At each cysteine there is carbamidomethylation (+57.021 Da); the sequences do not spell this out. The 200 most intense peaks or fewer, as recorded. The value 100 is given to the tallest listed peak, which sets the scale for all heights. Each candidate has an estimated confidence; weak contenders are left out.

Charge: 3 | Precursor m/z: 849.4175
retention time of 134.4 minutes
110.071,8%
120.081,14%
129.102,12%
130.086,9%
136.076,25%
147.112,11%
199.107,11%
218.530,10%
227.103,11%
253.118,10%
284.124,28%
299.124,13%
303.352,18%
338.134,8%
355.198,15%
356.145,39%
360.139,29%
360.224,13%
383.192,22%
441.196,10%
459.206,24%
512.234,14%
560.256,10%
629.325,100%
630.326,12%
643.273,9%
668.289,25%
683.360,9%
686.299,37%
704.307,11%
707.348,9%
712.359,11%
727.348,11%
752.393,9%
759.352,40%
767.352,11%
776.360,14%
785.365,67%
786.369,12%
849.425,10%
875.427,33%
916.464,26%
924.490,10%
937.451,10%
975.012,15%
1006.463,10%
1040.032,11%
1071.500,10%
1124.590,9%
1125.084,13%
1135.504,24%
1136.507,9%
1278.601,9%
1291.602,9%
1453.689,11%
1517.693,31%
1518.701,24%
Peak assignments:
147.112: y1 +K
360.224: y3 +NV
629.325: y6 +PGD
776.360: y7 +M[+15.9949]
875.427: y8 +V
1006.463: y9 +M
1135.504: y10 +E
1291.602: y12 +GV
1517.693: y14 +PE
759.352: y14++
360.139: b3 +[+42.0106]-TTD
459.206: b4 +V
560.256: b5 +T
704.307: b7 +GS
916.464: b9 +VI
129.102: y1-H2O
130.086: y1-NH3
712.359: y7-CH4SO
1453.689: y14-CH4SO
727.348: y14-CH4SO++
227.103: b2-H2O
441.196: b4-H2O
686.299: b7-H2O
785.365: b8-H2O
284.124: int(PEG)
383.192: int(PEGV)
512.234: int(PEGVE)
643.273: int(PEGVEM)
630.326: y6 isotope
786.369: b8-H2O isotope
1136.507: y10 isotope
1518.701: y14 isotope
Top candidate: [+42.0106]-TTDVTGSVILPEGVEMVM[+15.9949]PGDNVK (very likely, 85%)
Modifications: acetylation on the N-terminus and oxidation on M18; Formula: C108H180N26O40S2; Mass error: +0.6 ppm; Intensity explained: 68%; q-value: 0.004; From protein: Elongation factor Tu (tuf, B9L7I8); Location: 340-363; Precursor neutral mass: 2545.231 Da; Order not fixed by the main ion series: T1-D3, G6-S7, V8-I9, P11-E12, G13-V14, P19-D21, N22-V23

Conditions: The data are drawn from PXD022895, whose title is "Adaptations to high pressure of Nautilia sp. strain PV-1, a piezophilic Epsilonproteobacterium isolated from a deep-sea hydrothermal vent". Sample origin: Nautilia sp. PV-1. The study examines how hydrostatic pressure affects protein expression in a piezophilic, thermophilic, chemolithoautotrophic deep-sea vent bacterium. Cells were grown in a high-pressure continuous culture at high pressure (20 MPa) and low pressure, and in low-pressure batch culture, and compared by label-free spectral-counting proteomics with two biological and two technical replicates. Conditions of this sample: strain: PV-1; material: cells; genome: NZ_CP026530. Cleaved with trypsin. MS/MS acquired on Q Exactive HF.